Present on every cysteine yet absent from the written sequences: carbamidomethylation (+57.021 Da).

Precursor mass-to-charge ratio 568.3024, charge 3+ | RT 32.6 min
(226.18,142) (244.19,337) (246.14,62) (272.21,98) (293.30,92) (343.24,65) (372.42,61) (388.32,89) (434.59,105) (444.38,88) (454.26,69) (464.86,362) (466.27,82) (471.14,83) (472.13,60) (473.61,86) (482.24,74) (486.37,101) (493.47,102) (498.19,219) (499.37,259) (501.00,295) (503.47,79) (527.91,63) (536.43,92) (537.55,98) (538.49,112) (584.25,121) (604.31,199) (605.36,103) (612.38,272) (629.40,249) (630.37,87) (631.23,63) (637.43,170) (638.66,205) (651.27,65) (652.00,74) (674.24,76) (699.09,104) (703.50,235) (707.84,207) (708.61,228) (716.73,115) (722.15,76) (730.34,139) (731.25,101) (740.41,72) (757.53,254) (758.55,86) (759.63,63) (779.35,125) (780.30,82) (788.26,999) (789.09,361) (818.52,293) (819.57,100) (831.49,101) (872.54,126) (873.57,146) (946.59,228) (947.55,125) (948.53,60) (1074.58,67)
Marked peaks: 244.19 [y2]; 444.38 [y4]; 604.31 [y5]; 703.50 [y6]; 818.52 [y7]; 946.59 [y8]; 1074.58 [y9]; 707.84 [y12^2]; 788.26 [y13^2]; 629.40 [b5]; 757.53 [b6]; 501.00 [b8^2]; 730.34 [b12^2]; 464.86 [y8-18^2]; 699.09 [y12-18^2]; 272.21 [b2-17]; 612.38 [b5-17]; 740.41 [b6-17]; 605.36 [y5 iso1]; 758.55 [b6 iso1]; 819.57 [y7 iso1]; 947.55 [y8 iso1]
First choice: KCLNIKQDVCSLPK
Confidence in the match: secure
Close rivals: none
Mods: only the fixed ones
Precursor mass error: -3.1 ppm
Observed mass: 1701.885 Da

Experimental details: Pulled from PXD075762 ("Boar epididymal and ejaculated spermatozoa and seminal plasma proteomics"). Source organism: Sus scrofa domesticus. Conditions of this sample: strain: Pietrain; material: epididymal spermatozoa; health: mature fertile; fraction: gel band 17; extract: SDS extraction, SDS-PAGE in-gel tryptic digest. enzyme=trypsin. Precursors were fragmented using CID; instrument: LTQ Orbitrap Velos. Fragment masses are of low resolution, good to about 0.5 m/z.